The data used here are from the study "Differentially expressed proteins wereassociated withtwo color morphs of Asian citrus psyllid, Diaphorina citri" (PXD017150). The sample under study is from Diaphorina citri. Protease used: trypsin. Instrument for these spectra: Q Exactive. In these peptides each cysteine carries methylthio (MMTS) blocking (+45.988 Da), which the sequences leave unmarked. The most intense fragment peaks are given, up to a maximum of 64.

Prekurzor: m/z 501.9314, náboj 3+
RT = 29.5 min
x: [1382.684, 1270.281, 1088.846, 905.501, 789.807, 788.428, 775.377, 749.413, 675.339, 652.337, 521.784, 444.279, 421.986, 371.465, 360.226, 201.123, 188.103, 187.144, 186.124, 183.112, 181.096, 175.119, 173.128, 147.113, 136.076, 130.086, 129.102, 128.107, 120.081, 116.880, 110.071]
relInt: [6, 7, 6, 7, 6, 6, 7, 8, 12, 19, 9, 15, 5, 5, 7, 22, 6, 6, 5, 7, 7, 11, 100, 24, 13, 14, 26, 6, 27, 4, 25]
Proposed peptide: SLSSSHGVTGFPTVK, probability 90%
Molecular formula: C66H106N18O22
Monoisotopic mass: 1502.7729 Da
Mass error: -0.4 ppm
Intensity explained: 71%
Backbone bonds with an ion: 6 of 14
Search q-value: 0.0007
Taxon: Diaphorina citri
Precursor neutral mass: 1502.772 Da
Annotation: [(110.071, "H immonium"), (120.081, "F immonium"), (129.102, "y1-H2O"), (130.086, "y1-NH3"), (147.113, "y1"), (173.128, "a2"), (183.112, "b2-H2O"), (201.123, "b2"), (444.279, "y4"), (521.784, "y10(2+)"), (652.337, "y13(2+)"), (749.413, "y7"), (905.501, "y9")]